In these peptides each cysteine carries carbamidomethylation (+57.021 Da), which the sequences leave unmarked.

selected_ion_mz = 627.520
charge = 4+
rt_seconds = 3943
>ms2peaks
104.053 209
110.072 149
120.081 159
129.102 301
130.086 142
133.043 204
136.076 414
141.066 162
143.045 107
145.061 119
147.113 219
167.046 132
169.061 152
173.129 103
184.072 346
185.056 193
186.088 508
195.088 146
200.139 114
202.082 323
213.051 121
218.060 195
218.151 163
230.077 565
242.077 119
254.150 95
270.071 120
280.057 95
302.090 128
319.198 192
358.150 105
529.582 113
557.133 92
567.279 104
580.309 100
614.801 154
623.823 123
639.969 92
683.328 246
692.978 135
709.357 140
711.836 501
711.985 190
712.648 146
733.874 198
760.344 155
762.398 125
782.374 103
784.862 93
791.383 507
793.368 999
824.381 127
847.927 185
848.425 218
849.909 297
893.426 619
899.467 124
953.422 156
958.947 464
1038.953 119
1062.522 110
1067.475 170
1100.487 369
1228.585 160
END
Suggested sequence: NDGSGCMSIYGHKFEDENFTAK (very strong, 99%)
Mods: only the fixed ones
Formula: C106H155N29O38S2
Theoretical neutral mass: 2506.0529 Da
Explained intensity: 66%
Bond coverage: 18 of 21
Order not shown by the fragments: N1-D2, G3-S4, N18-F19
Identified fragments:
  104.053 immonium M
  110.072 immonium H
  120.081 immonium F
  129.102 y1-H2O
  130.086 y1-NH3
  133.043 immonium C(cam)
  136.076 immonium Y
  145.061 GS internal
  147.113 y1
  195.088 GH internal
  200.139 y2-H2O
  202.082 a2
  213.051 b2-NH3
  218.060 GC internal
  218.151 y2
  230.077 b2
  270.071 b3-NH3
  319.198 y3
  358.150 YGH internal
  580.309 y5
  614.801 y10++
  683.328 y11++
  692.978 y17+++
  709.357 y6
  711.836 y12++
  711.985 y18+++
  784.862 y13-NH3++
  793.368 y13++
  824.381 y7
  849.909 y14++
  893.426 y15++
  953.422 y8
  958.947 y16++
  1038.953 y17++
  1067.475 y18++
  1100.487 y9
  1228.585 y10

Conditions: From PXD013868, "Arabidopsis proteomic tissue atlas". Sample origin: Arabidopsis thaliana. Digested with trypsin. Measured on Q Exactive HF (HCD).